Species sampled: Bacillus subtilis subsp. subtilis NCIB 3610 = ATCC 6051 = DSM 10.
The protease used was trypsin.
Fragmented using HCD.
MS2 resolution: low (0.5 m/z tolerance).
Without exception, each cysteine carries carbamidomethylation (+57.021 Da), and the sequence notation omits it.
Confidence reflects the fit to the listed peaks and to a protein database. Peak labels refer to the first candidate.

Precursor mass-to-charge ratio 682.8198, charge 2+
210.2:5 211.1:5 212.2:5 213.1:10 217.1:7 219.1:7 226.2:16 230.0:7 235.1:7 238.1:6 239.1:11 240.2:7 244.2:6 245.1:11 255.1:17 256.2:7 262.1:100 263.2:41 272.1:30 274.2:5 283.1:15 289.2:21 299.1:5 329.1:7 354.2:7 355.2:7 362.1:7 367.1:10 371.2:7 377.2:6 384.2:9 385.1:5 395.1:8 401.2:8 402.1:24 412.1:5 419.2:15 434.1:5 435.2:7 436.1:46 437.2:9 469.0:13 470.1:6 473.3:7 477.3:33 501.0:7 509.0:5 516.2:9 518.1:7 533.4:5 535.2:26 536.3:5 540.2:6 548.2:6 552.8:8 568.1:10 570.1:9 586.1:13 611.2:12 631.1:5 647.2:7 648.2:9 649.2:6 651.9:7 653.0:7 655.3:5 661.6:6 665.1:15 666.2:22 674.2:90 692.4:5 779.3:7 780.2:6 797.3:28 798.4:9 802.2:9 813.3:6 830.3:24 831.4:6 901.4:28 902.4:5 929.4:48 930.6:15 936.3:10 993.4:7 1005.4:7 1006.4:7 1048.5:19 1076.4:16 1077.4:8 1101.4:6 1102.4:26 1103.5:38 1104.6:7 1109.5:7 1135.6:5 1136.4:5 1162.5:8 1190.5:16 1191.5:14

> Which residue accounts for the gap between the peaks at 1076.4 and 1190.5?
Difference 114.1, in line with asparagine (N) (residue mass 114.0).

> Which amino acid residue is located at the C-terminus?
That is arginine (R).

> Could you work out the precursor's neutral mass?
1363.625 Da, calculated as (m/z − 1.00728) × 2.

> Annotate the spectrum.
y2 +NR at 289.2, y3 +F at 436.1, y4 +V at 535.2, y6 +DF at 797.3, y7 2+ +R at 477.3, y9 2+ +GE at 570.1, b3 +[Gln->pyro-Glu]-QNG at 283.1, b4 +E at 412.1, b5 +R at 568.1, b7 +DF at 830.3, b8 +V at 929.4, b9 +F at 1076.4, b10 +N at 1190.5, y2-NH3 at 272.1, y3-NH3 at 419.2, y6-H2O at 779.3, b4-NH3 at 395.1, b6-H2O at 665.1, b6-NH3 at 666.2, b7-NH3 at 813.3, a3 at 255.1, a4 at 384.2, a5 at 540.2, a6 at 655.3, a8 at 901.4, a9 at 1048.5, a10 at 1162.5, y3 iso1 at 437.2, y4 iso1 at 536.3, y6 iso1 at 798.4, b7 iso1 at 831.4, b8 iso1 at 930.6, b9 iso1 at 1077.4, b10 iso1 at 1191.5

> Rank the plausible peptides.
- [Gln->pyro-Glu]-QNGERDFVFNR | 99%